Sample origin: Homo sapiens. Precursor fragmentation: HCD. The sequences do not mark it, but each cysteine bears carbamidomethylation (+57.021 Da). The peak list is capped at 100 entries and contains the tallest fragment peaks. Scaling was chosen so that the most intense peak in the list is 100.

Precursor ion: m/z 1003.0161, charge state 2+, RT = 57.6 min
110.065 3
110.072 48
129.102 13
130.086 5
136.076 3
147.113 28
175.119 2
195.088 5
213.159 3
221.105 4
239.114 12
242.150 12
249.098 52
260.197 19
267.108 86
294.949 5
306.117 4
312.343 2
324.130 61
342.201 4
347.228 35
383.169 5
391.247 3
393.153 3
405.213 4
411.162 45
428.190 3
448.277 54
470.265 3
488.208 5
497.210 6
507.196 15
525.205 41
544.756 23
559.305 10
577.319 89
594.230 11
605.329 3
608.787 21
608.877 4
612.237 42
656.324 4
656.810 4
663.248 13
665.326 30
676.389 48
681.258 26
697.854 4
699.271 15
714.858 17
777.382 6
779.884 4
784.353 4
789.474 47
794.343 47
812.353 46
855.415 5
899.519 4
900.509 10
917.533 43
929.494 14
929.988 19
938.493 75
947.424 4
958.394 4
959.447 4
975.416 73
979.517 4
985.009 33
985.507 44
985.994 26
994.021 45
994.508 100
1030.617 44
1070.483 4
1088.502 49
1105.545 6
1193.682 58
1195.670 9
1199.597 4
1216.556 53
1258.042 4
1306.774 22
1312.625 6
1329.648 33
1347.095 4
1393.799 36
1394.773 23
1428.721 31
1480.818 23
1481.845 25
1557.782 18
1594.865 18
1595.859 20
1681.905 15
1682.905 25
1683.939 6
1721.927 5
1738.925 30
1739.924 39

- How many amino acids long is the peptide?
  It contains 18 residues.

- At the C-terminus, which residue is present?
  Lysine (K).

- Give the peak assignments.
  147.113 y1, 260.197 y2, 347.228 y3, 448.277 y4, 577.319 y5, 676.389 y6, 789.474 y7, 917.533 y8, 1030.617 y9, 1193.682 y10, 1306.774 y11, 1393.799 y12, 1480.818 y13, 1594.865 y14, 1681.905 y15, 1738.925 y16, 938.493 y17^2, 267.108 b2, 324.130 b3, 411.162 b4, 525.205 b5, 612.237 b6, 699.271 b7, 812.353 b8, 975.416 b9, 488.208 b9^2, 1088.502 b10, 544.756 b10^2, 1216.556 b11, 608.787 b11^2, 1329.648 b12, 665.326 b12^2, 1428.721 b13, 714.858 b13^2, 129.102 y1-18, 130.086 y1-17, 559.305 y5-18, 899.519 y8-18, 900.509 y8-17, 929.494 y17-18^2, 929.988 y17-17^2, 249.098 b2-18, 306.117 b3-18, 393.153 b4-18, 507.196 b5-18, 594.230 b6-18, 681.258 b7-18, 794.343 b8-18, 958.394 b9-17, 1070.483 b10-18, 1312.625 b12-17, 656.324 b12-18^2, 656.810 b12-17^2, 239.114 a2, 383.169 a4, 497.210 a5, 947.424 a9, 994.021 p-18^2, 994.508 p-17^2, 195.088 int HG, 213.159 int LV, 242.150 int LQ, 342.201 int LVE, 405.213 int YLQ, 110.072 immonium H, 136.076 immonium Y, 1595.859 y14 iso1, 1682.905 y15 iso1, 1739.924 y16 iso1

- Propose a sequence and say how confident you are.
  * (ac)-SHGSNSSLYLQLVETSLK (confidence 0.99)

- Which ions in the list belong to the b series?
  b2, b3, b4, b5, b6, b7, b8, b9, b10, b11, b12 and b13.

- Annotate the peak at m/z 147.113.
  m/z 147.113 is labelled y1, which refers to the last residue (K), charge 1+.

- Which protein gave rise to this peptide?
  Serine/threonine-protein kinase PDIK1L (PDIK1L, Q8N165), residues 85 to 102.

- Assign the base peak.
  The annotation at m/z 994.508 is p-17^2, which stands for the whole peptide after loss of ammonia.